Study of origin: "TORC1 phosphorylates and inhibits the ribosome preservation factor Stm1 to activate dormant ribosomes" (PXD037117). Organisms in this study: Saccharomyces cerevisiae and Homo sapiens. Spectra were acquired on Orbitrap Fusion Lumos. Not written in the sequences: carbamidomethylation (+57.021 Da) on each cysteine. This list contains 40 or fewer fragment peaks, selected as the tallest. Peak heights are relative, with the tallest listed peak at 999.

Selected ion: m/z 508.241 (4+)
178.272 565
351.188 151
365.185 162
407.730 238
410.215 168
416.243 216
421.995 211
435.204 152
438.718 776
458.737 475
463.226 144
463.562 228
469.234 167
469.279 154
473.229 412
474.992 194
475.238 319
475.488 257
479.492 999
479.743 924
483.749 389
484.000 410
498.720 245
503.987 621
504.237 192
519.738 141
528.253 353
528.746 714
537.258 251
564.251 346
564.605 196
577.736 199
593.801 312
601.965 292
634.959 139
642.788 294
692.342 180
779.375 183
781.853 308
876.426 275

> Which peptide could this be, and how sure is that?
KIKDTCIQS[Phospho]PSKECQK
How sure: secure, 99%

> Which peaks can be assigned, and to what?
365.19 = b6-NH3^2, 435.20 = y3, 438.72 = y7^2, 473.23 = y8-H3PO4^2, 483.75 = p-H3PO4^4, 484.00 = p-H3PO4^4 isotope, 503.99 = p-NH3^4, 504.24 = p-NH3^4 isotope, 537.26 = y9-H3PO4^2, 564.25 = y4, 577.74 = y9-NH3^2, 593.80 = y10-H3PO4^2, 642.79 = y10^2, 692.34 = y5, 779.38 = y6, 781.85 = y13-H3PO4^2, 876.43 = y7